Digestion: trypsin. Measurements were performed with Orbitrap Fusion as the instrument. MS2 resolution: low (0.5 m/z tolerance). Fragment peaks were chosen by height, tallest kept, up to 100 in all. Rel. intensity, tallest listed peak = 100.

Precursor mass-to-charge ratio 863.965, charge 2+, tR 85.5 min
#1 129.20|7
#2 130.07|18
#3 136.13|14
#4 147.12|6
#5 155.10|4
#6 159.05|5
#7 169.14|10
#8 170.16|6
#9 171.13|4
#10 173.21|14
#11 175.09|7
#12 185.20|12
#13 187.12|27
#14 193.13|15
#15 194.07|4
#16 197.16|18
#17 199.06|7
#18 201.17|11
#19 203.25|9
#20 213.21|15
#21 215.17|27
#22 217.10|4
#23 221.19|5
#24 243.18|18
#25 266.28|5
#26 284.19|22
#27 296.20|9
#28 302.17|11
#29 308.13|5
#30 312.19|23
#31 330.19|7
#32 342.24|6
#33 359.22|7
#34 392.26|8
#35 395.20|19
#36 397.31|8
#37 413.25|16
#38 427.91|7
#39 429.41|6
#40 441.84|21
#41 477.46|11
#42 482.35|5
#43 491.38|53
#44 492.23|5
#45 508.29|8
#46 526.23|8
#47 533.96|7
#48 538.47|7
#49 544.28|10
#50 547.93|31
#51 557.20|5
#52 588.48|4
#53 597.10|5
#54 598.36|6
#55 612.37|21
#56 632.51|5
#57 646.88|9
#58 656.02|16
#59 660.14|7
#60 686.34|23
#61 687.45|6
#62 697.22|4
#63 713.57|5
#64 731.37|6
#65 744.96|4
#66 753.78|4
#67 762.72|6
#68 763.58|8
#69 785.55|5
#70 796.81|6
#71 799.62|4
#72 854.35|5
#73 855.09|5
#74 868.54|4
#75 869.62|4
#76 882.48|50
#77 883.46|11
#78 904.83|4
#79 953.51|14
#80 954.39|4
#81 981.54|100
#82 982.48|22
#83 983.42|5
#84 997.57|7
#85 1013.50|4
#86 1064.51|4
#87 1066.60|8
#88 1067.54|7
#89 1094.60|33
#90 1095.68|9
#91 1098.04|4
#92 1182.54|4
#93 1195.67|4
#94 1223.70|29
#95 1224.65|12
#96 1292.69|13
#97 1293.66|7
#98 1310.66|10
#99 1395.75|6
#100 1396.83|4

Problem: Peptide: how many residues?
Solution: Residue count: 16.

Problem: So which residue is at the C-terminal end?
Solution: Alanine [A].

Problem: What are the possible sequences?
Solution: SDRPTEPVVIESITIA
Confidence: 99%

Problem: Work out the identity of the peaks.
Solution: a2 = 175.09, y2-H2O = 185.20, y2 = 203.25, b3-NH3 = 342.24, b3 = 359.22, b8++ = 441.84, b9++ = 491.38, b10++ = 547.93, b5 = 557.20, b11++ = 612.37, b12++ = 656.02, b6 = 686.34, b6 isotope = 687.45, precursor-H2O++ = 855.09, b8 = 882.48, b8 isotope = 883.46, a9 = 953.51, b9 = 981.54, b9 isotope = 982.48, a10 = 1066.60, b10 = 1094.60, b10 isotope = 1095.68, a11 = 1195.67, b11 = 1223.70, b11 isotope = 1224.65, b12-H2O = 1292.69, b12 = 1310.66, a13 = 1395.75

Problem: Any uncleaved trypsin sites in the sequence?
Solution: Count: 0.

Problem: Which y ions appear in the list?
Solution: y2.

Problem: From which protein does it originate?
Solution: Peptidyl-prolyl cis-trans isomerase (MSMEG_0024, A0QNF6), residues 160 to 175.